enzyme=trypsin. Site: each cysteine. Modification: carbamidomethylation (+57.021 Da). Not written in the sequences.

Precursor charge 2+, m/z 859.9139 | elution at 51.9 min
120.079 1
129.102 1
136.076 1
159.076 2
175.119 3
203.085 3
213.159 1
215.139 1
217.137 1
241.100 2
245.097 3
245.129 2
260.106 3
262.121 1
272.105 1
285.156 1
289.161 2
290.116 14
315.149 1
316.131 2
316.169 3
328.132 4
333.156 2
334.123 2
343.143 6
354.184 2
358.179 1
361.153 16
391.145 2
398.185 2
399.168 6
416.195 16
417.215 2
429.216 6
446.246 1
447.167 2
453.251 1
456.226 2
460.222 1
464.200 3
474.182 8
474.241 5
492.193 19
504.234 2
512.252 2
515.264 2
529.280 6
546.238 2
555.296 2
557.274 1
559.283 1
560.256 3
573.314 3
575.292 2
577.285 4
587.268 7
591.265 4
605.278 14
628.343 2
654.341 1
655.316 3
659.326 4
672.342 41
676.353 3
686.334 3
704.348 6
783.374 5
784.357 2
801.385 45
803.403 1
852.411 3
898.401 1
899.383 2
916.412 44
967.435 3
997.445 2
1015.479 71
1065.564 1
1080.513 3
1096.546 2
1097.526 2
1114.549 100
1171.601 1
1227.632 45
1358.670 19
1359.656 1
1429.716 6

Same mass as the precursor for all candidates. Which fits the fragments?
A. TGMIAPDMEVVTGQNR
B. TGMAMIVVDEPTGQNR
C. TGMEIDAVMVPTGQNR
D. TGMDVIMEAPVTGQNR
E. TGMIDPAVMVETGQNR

B; TGMAMIVVDEPTGQNR. Matched ions (b and y): 8 for A, 18 for B, 9 for C, 8 for D and 11 for E.

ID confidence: 99%
Peak assignments:
b2 159.076
y1 175.119
internal-MA 203.085
internal-IV 213.159
internal-MI-CO 217.137
internal-MI 245.129
internal-GMA 260.106
a3 262.121
b3-H2O 272.105
y2 289.161
b3 290.116
internal-AMI 316.169
a4 333.156
internal-MAM 334.123
b4-H2O 343.143
b4 361.153
internal-GMAM 391.145
a5 464.200
b5-H2O 474.182
y4 474.241
b5 492.193
y5-H2O 557.274
y5 575.292
a6 577.285
b6-H2O 587.268
b6 605.278
y6-NH3 655.316
y6 672.342
a7 676.353
b7-H2O 686.334
b7 704.348
y7-H2O 783.374
y7-NH3 784.357
y7 801.385
y8-H2O 898.401
y8-NH3 899.383
y8 916.412
y9 1015.479
y10-H2O 1096.546
y10-NH3 1097.526
y10 1114.549
y11 1227.632
y12 1358.670
y13 1429.716